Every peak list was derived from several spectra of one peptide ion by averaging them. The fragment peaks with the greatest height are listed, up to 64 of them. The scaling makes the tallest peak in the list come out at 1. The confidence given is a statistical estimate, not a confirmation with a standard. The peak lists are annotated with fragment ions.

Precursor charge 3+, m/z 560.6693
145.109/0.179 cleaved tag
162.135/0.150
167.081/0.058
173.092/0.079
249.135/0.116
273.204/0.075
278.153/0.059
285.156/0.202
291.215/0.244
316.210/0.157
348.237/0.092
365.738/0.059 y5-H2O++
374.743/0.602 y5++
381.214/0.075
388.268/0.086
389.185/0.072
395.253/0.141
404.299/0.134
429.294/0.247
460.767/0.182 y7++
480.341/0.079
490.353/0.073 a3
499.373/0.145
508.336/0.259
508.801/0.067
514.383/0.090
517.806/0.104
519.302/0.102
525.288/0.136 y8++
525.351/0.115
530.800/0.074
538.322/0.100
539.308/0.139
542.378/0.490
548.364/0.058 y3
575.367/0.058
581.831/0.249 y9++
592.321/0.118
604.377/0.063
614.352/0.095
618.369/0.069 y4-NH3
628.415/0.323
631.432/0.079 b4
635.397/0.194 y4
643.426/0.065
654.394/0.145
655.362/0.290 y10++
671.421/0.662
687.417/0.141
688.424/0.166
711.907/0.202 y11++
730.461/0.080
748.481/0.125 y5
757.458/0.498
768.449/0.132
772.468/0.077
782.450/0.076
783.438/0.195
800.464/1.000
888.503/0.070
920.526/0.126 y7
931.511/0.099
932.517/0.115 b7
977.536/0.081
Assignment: (+144.10)-ILFLEGDISTK(+144.10)R
Match confidence: 0.99
Molecular formula: C71[13C]6H130N18[15N]2O21
Calculated monoisotopic mass: 1678.9861 Da
Backbone bonds with an ion: 8 of 11
Residues whose order the peaks leave open: G6-D7, T10-R12

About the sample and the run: Sample species: Plasmodium falciparum. The experiment used HCD for fragmentation.